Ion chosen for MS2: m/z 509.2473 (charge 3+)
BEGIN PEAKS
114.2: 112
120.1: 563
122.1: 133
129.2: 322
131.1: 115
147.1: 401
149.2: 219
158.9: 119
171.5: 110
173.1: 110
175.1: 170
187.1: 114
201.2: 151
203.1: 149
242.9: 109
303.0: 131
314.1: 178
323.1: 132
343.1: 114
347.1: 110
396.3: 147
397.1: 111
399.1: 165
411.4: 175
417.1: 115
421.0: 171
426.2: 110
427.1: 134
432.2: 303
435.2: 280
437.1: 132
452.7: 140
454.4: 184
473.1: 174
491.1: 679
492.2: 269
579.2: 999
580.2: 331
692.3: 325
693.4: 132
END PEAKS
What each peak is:
- y1 +R, 175.1
- y3 +QE, 432.2
- y4 +F, 579.2
- y5 +L, 692.3
- b2 +GA, 129.2
- b5-H2O, 426.2
- immonium F, 120.1
- y4 isotope, 580.2
- y5 isotope, 693.4
Best match: GADSLENFLFQER
Match probability: 90%
Error: -0.5 ppm
Cleavages seen: 5 of 12
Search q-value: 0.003
Source protein: ATP-dependent RNA helicase DDX3Y (Ddx3y, Q62095)
Organism: Mus musculus
Measured neutral mass: 1524.720 Da

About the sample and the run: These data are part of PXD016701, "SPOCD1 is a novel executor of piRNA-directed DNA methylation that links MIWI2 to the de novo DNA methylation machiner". The sample derives from Mus musculus. Recorded for this sample: material: foetal testis; time: embryonic day 16.5; genotype: wild type; treatment: benzonase; extract: anti-HA immunoprecipitation. Digestion enzyme: trypsin. Tandem mass spectra were obtained on Orbitrap Fusion Lumos by means of HCD fragmentation. Low-resolution MS/MS; allow 0.5 m/z on fragment masses.